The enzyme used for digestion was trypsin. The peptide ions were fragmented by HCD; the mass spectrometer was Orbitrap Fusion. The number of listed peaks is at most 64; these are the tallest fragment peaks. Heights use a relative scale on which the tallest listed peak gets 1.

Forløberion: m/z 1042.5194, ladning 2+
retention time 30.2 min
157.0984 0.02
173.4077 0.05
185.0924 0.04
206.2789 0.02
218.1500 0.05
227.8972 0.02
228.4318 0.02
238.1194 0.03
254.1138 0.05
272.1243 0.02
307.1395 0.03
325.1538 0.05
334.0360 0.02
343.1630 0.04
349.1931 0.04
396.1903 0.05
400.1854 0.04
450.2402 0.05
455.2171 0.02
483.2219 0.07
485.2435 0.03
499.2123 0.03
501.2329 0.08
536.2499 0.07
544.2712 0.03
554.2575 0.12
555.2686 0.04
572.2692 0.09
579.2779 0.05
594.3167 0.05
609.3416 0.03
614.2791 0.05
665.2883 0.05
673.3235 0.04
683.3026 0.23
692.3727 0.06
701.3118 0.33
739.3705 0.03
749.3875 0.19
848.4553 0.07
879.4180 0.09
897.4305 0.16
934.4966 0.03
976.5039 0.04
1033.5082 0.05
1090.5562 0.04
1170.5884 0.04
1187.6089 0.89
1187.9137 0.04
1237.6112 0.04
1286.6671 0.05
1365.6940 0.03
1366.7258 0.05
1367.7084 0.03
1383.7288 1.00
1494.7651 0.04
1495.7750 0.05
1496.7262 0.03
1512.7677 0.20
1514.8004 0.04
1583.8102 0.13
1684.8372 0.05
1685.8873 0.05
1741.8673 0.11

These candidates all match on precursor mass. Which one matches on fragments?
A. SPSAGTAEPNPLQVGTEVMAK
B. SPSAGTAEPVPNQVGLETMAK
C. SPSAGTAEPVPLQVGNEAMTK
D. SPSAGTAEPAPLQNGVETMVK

SPSAGTAEPVPNQVGLETMAK (B). How many b and y ions does each candidate match? 16 for A, 25 for B, 20 for C and 14 for D.

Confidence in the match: near certain
Matched peaks: a2 (157.0984) | b2 (185.0924) | y2 (218.1500) | b3-H2O (254.1138) | b3 (272.1243) | b4-H2O (325.1538) | b4 (343.1630) | y3 (349.1931) | b5 (400.1854) | y4 (450.2402) | b6-H2O (483.2219) | b6 (501.2329) | a7 (544.2712) | b7-H2O (554.2575) | b7 (572.2692) | y5 (579.2779) | y11^2 (594.3167) | b8-H2O (683.3026) | y6 (692.3727) | b8 (701.3118) | y7 (749.3875) | y8 (848.4553) | b10-H2O (879.4180) | b10 (897.4305) | y9 (976.5039) | precursor-H2O^2 (1033.5082) | y10 (1090.5562) | y11-NH3 (1170.5884) | y11 (1187.6089) | y12 (1286.6671) | y13-H2O (1365.6940) | y13-NH3 (1366.7258) | y13 (1383.7288) | y14-H2O (1494.7651) | y14-NH3 (1495.7750) | y14 (1512.7677) | y15 (1583.8102) | y16 (1684.8372) | y17 (1741.8673)